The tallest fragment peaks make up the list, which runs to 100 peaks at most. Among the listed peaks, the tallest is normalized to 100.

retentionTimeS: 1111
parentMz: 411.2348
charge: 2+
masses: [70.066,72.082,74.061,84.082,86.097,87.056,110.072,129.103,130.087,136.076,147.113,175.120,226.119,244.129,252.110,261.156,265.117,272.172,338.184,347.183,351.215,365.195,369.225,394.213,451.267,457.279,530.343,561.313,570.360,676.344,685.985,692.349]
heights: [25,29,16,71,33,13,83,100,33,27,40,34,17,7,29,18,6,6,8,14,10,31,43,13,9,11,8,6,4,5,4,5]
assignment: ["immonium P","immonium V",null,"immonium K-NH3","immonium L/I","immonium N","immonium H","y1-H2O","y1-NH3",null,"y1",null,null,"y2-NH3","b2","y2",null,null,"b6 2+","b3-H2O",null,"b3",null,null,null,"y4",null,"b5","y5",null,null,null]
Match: HNIPVNK (98%)
Elemental formula: C36H60N12O10
Calculated mass: 820.4555 Da
Protein match: RNA helicase (PF3D7_1231600, Q8I5A4)
Location: 1146-1152
Organism: Plasmodium falciparum
Residues the ladder does not order: H1-N2, P4-V5

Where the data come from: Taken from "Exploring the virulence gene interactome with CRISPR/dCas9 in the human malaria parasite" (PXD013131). Origin (species): Plasmodium falciparum 3D7. Sample conditions: strain: 3D7. Protease: trypsin. Note that the data were acquired on Q Exactive HF-X with HCD fragmentation.